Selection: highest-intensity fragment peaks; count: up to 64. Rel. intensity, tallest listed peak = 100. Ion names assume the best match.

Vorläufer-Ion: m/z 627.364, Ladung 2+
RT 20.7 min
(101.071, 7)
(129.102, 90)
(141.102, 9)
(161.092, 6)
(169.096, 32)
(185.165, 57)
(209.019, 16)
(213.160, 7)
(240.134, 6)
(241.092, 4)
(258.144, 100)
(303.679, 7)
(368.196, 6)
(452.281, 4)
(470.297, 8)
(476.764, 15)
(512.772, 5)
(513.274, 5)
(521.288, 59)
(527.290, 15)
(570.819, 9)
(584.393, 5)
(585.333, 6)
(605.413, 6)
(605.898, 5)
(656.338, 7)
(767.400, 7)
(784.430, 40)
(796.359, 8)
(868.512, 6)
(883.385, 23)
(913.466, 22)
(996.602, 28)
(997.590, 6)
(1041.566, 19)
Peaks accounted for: imm. Q at 101.071, internal-PA-CO at 141.102, y2 at 161.092, internal-PA at 169.096, a2 at 185.165, b2 at 213.160, y3-H2O at 240.134, y3 at 258.144, b4-H2O at 452.281, b4 at 470.297, y10-NH3++ at 512.772, y10-NH3++ 13C at 513.274, y10++ at 521.288, y11++ at 570.819, y6 at 585.333, y8-NH3 at 767.400, y8 at 784.430, y9 at 913.466, y10 at 1041.566
ID: LVKEAQKAQPAA [secure, 99%]
Molecular formula: C55H96N16O17
Share of listed intensity explained: 62%

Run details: Derived from Burkholderia sp. H5.7(2011). Two Burkholderia strains isolated from uranium-contaminated soil were grown in microcosms with or without uranyl nitrate to study how they cope with uranium stress. Cell proteomes from treated and untreated cultures at day 1, the time of maximum uranium depletion, were compared by label-free shotgun proteomics alongside genome sequencing. Conditions of this sample: strain: SRS-46; genome: SAMN08567954; material: cells; treatment: uranyl nitrate; dose: 1000 µM uranium; time: 1 day; medium: 4 M medium with 0.04% yeast extract. Peptides were generated by digestion with trypsin. Instrument of acquisition: Q Exactive.